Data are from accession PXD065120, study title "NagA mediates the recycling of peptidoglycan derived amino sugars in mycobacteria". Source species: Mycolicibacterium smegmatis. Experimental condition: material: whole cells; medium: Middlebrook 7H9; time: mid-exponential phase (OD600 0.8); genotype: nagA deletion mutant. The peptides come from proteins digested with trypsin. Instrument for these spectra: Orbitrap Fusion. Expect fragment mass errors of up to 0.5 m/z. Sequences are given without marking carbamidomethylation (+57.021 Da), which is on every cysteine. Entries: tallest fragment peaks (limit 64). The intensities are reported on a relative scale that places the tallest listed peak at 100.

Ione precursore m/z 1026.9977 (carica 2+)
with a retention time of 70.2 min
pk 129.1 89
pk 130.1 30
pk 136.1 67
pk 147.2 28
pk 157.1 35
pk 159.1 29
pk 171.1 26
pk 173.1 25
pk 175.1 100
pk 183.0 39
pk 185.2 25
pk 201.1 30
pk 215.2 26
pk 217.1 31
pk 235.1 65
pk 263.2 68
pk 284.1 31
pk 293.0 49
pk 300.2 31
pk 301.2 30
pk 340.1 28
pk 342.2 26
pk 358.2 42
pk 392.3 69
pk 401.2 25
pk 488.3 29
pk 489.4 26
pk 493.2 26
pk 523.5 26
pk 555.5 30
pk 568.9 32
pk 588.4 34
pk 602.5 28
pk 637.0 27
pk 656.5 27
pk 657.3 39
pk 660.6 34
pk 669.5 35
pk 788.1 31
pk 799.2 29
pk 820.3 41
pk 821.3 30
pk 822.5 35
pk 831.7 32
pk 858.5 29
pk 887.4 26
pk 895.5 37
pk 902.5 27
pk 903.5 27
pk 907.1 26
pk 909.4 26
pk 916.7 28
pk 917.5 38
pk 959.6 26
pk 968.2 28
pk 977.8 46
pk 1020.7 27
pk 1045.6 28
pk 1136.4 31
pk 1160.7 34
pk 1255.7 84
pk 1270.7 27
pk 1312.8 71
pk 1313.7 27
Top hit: VYEMSMGPLEASRPWATK - 0.99
Monoisotopic mass: 2051.9809 Da
Precursor error: -0.0 ppm
Explained intensity: 37%
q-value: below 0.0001
Measured neutral mass: 2051.981 Da
Residues whose order the peaks leave open: M4-M6, A11-R13, P14-T17
Assignments:
129.1 → y1-18
136.1 → imm. Y
147.2 → y1
159.1 → imm. W
235.1 → a2
263.2 → b2
392.3 → b3
488.3 → y4-17
523.5 → y9(2+)
602.5 → y5
831.7 → y15(2+)
895.5 → b8
916.7 → y8
977.8 → y17(2+)
1045.6 → y9
1255.7 → y11
1312.8 → y12
1313.7 → y12 iso1